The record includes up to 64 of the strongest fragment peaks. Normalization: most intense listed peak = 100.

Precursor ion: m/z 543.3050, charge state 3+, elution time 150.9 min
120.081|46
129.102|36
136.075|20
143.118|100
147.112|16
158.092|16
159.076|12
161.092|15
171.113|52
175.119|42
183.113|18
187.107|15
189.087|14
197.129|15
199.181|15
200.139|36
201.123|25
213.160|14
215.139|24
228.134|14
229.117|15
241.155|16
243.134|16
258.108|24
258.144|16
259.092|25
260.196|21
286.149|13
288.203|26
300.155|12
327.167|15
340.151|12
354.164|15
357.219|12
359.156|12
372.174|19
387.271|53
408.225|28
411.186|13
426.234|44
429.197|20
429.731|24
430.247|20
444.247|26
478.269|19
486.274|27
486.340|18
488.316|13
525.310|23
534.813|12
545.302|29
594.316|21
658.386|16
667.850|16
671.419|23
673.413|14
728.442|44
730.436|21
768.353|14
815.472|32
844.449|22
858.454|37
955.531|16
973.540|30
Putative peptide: AVEELLGTSGQGVVLR (prob. 99%)
Share of listed intensity explained: 38%; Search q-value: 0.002; Precursor neutral mass: 1626.893 Da; Residues the ladder does not order: A1-V2, G7-T8, Q11-G12
Peak annotations: a2 at 143.118, y1-NH3 at 158.092, b2 at 171.113, y1 at 175.119, y2 at 288.203, b3 at 300.155, internal-EEL-H2O at 354.164, internal-EEL at 372.174, y3 at 387.271, b4-H2O at 411.186, b4 at 429.197, y10-H2O 2+ at 478.269, y4 at 486.340, y11-H2O 2+ at 534.813, y6 at 671.419, y7 at 728.442, y8 at 815.472, y10-H2O at 955.531, y10 at 973.540

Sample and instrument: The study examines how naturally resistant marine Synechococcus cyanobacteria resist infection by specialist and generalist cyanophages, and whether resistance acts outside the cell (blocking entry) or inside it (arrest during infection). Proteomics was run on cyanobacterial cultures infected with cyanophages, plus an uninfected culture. Sample conditions: organism: Synechococcus; treatment: cyanophage infection. enzyme=trypsin. Setup: Q Exactive, HCD.